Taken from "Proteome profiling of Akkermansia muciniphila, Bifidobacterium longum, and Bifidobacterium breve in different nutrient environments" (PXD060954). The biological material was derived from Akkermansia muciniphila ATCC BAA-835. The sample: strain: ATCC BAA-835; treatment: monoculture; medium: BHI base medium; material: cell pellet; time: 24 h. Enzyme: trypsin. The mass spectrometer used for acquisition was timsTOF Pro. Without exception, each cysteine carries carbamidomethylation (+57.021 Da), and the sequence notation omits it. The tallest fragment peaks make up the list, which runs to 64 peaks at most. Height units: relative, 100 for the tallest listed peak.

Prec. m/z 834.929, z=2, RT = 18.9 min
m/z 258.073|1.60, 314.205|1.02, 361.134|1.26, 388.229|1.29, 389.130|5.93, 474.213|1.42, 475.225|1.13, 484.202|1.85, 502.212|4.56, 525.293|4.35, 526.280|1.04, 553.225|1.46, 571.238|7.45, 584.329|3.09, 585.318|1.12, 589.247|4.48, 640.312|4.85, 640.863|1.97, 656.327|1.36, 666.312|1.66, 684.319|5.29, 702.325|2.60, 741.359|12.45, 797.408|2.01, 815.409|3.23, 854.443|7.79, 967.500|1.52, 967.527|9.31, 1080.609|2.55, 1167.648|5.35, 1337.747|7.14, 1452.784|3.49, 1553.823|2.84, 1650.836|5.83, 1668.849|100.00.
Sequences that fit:
  DTDGLSILITDHNVR (prob. 0.99)
Monoisotopic mass: 1667.8479 Da
Explained intensity: 92%
Cleavages seen: 12 of 14
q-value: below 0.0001
Organism: Akkermansia muciniphila
Observed mass: 1667.843 Da
Peaks accounted for: LSI internal 314.21, a4 361.13, y3 388.23, b4 389.13, b5-H2O 484.20, b5 502.21, y4 525.29, b6-H2O 571.24, y10++ 584.33, b6 589.25, y5 640.31, y11++ 640.86, b7-H2O 684.32, b7 702.33, y6 741.36, b8-H2O 797.41, b8 815.41, y7 854.44, y8 967.53, y9 1080.61, y10 1167.65, y12 1337.75, y13 1452.78, y14 1553.82, parent 1668.85